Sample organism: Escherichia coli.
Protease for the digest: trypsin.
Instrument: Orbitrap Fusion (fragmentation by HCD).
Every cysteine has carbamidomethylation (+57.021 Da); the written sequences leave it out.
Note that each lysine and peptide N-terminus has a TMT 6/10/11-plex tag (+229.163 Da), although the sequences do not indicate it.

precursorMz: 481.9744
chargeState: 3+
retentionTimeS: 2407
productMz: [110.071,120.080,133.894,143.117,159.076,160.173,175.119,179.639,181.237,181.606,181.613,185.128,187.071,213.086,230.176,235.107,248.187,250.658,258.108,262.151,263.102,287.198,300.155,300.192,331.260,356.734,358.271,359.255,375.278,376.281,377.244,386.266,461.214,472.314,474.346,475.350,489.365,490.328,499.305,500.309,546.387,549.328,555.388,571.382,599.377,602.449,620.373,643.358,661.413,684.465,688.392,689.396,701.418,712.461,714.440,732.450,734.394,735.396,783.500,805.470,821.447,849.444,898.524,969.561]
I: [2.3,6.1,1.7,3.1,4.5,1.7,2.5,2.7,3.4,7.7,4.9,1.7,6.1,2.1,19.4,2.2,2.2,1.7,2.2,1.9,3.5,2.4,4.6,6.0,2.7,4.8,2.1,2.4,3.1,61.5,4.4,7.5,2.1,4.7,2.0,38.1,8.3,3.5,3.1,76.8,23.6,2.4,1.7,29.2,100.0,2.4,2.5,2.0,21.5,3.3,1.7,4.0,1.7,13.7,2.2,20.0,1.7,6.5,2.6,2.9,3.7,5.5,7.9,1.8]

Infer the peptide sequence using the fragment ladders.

Precursor m/z 481.9744 at 3+ works out to 1442.901 Da neutral mass.

y ladder (C-terminus first), start = water + proton (19.018):
y1 376.281: +357.263 = K(+229.16)
y2 475.350: +99.069 = V
y3 546.387: +71.037 = A
y4 661.413: +115.026 = D
y5 732.450: +71.037 = A
Interval from the last y ion to the full peptide (MH+): 711.46 = a gap of unknown composition

Beginning at a proton (1.007), read the b ions from the N-terminus:
b1 287.198: +286.191 = G with the terminal +229.16
b2 386.266: +99.068 = V
b3 500.309: +114.043 = N
b4 599.377: +99.068 = V
b5 712.461: +113.084 = L/I
b6 783.500: +71.039 = A
b7 898.524: +115.024 = D
b8 969.561: +71.037 = A
Interval from the last b ion to the full peptide (MH+ less H2O): 456.34 = possibly K(+229.16) + V (order not shown)

The matching peptide is GVNVLADAVK; 1442.886 Da is its calculated mass. Telling L from I takes more than these masses.

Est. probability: 0.99
Fragment ions: 287.198 (b1); 358.271 (a2); 359.255 (y1-NH3); 376.281 (y1); 386.266 (b2); 472.314 (a3); 475.350 (y2); 500.309 (b3); 546.387 (y3); 571.382 (a4); 599.377 (b4); 661.413 (y4); 684.465 (a5); 712.461 (b5); 714.440 (y5-H2O); 732.450 (y5); 783.500 (b6); 898.524 (b7); 969.561 (b8)